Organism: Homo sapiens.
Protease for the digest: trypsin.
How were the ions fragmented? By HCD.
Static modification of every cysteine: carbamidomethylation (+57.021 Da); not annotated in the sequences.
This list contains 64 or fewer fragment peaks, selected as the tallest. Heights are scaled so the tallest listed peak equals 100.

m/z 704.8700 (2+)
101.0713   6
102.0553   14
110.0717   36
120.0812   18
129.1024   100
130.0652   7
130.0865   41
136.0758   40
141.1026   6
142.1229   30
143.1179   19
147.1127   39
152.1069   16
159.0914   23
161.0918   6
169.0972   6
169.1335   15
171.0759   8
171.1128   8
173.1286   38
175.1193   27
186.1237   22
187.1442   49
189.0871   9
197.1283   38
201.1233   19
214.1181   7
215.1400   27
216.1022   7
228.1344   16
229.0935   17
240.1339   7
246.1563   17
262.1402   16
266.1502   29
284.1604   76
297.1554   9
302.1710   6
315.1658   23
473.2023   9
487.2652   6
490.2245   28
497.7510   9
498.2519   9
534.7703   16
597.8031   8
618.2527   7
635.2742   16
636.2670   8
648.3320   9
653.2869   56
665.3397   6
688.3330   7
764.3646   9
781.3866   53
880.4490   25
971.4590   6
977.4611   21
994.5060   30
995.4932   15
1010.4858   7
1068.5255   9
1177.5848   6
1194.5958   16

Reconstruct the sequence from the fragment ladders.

The precursor at m/z 704.8700 with charge 2+ has a neutral mass of 1407.725 Da.

The y series goes from the C-terminus, and its starting value is water plus a proton (19.018):
y1 147.1127: +128.0949 = K
y2 262.1402: +115.0275 = D
y4 490.2245: +228.0843 = possibly M + P, or N + N
y5 653.2869: +163.0624 = Y
y6 781.3866: +128.0997 = K
y7 880.4490: +99.0624 = V
y8 994.5060: +114.0570 = N
From the last y ion to the whole peptide (MH+): 414.23 = a gap, left open

b ladder from the N-terminus, baseline proton = 1.007:
b2 215.1400: +214.1327 = possibly L/I + T
b3 302.1710: +87.0310 = S

Given the precursor mass, the b ion at 302.1710 and the y ion at 994.5060 break bonds that are 113.06 apart: L/I

Combined: [gap 214.1327]SLNVKY[gap 228.0843]DK. These steps give only the mass of each gap. I and L are not distinguished.

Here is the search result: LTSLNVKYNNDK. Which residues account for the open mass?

The gap of 214.1327 is LT, calculated 214.132.
The gap of 228.0843 is NN, calculated 228.086.
Total: 1407.736 Da calculated, 1407.725 Da from the precursor.

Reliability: very likely
Ions assigned: 129.1024 = y1-H2O+ | 284.1604 = b3-H2O+ | 653.2869 = y5+ | 781.3866 = y6+ | 187.1442 = a2+ | 130.0865 = y1-NH3+ | 136.0758 = immonium Y | 147.1127 = y1+ | 197.1283 = b2-H2O+ | 173.1286 = int. SL-CO | 994.5060 = y8+ | 490.2245 = y4+ | 215.1400 = b2+ | 880.4490 = y7+ | 315.1658 = int. SLN | 186.1237 = int. NV-CO | 977.4611 = y8-NH3+ | 201.1233 = int. SL | 229.0935 = int. NN | 262.1402 = y2+ | 1194.5958 = y10+ | 228.1344 = int. LN | 635.2742 = y5-H2O+ | 189.0871 = int. TS | 473.2023 = y4-NH3+ | 498.2519 = y8++ M+1 | 497.7510 = y8++ | 764.3646 = y6-NH3+ | 297.1554 = int. SLN-H2O | 648.3320 = y11++ | 171.0759 = int. TS-H2O | 636.2670 = y5-NH3+ | 597.8031 = y10++ | 214.1181 = int. NV | 1177.5848 = y10-NH3+ | 161.0918 = int. TS-CO | 302.1710 = b3+